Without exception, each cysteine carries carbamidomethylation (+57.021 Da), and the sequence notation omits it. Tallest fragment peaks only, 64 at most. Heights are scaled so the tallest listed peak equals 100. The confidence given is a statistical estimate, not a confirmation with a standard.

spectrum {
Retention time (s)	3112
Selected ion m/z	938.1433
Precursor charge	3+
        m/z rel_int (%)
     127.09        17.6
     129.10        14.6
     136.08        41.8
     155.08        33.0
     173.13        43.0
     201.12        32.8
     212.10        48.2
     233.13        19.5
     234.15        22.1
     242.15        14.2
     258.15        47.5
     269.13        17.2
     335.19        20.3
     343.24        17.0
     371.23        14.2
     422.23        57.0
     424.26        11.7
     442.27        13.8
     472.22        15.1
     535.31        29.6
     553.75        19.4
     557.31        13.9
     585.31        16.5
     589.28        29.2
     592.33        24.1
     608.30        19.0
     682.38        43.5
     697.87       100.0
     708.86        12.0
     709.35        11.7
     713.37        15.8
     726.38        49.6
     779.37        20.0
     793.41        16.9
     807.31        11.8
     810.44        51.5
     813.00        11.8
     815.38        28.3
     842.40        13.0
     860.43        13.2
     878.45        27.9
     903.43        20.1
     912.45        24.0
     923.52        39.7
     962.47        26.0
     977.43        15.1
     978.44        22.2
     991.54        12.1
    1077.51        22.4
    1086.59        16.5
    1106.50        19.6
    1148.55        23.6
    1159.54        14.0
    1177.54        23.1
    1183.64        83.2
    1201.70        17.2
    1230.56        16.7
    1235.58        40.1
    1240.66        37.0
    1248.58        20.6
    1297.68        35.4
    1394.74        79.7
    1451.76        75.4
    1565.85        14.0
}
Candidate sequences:
1. SLGLAEEDYQAALGPGGPYLQFLSTSK 0.99
Modifications: none
Mass error: +4.0 ppm
Explained intensity: 74%
Annotation: 127.09 [int. GP-CO], 129.10 [y1-H2O], 136.08 [immonium Y], 155.08 [int. GP], 173.13 [a2], 201.12 [b2], 212.10 [int. GPG], 234.15 [y2], 242.15 [int. LQ], 258.15 [b3], 269.13 [int. GPGG], 335.19 [y3], 343.24 [a4], 371.23 [b4], 422.23 [y4], 442.27 [b5], 472.22 [int. PGGPY], 535.31 [y5], 585.31 [int. PGGPYL], 592.33 [y10²⁺], 682.38 [y6], 697.87 [y13²⁺], 726.38 [y14²⁺], 793.41 [y7-NH3], 810.44 [y7], 815.38 [b8], 923.52 [y8], 978.44 [b9], 1086.59 [y9], 1106.50 [b10], 1159.54 [b11-H2O], 1177.54 [b11], 1183.64 [y10], 1230.56 [b12-H2O], 1240.66 [y11], 1248.58 [b12], 1297.68 [y12], 1394.74 [y13], 1451.76 [y14]

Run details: Taxonomy: Homo sapiens. Experimental condition: material: lens fiber cells; extract: urea-insoluble fraction; lens region: outer nucleus. Proteins were proteolysed with trypsin. Mass spectrometer: Q Exactive. Fragmentation method: HCD.